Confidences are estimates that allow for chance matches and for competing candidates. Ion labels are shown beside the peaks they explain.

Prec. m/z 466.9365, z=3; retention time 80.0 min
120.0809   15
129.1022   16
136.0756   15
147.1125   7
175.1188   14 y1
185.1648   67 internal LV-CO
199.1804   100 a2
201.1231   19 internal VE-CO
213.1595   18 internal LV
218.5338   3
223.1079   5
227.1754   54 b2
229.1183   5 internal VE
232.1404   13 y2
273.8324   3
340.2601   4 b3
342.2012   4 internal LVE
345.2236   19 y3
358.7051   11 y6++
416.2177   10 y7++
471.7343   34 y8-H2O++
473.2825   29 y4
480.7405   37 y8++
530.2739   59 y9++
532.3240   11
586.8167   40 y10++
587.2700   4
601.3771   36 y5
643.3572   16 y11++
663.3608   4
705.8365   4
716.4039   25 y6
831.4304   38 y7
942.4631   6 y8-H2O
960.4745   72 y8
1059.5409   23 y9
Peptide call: ILLVEDDKQLGR, probability 99%
Molecular formula: C61H107N17O20
Mass error: -0.1 ppm
Bond coverage: 11 of 11
Protein match: Two component transcriptional regulator, winged helix family (NAMH_0128, B9L7F7)
Protein positions: 3-14
Precursor neutral mass: 1397.788 Da

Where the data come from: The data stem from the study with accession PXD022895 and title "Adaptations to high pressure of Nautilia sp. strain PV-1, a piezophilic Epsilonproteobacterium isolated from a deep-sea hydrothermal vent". organism=Nautilia sp. PV-1. Cells lysed in Laemmli buffer with sonication and urea, SDS-PAGE gel bands trypsin-digested, peptides desalted on a precolumn and separated on a 75 µm nano column; label-free spectral counting on Q Exactive HF with nanoelectrospray. Recorded for this sample: strain: PV-1; material: cells; genome: NZ_CP026530. The peptides come from proteins digested with trypsin. Spectrometer: Q Exactive HF.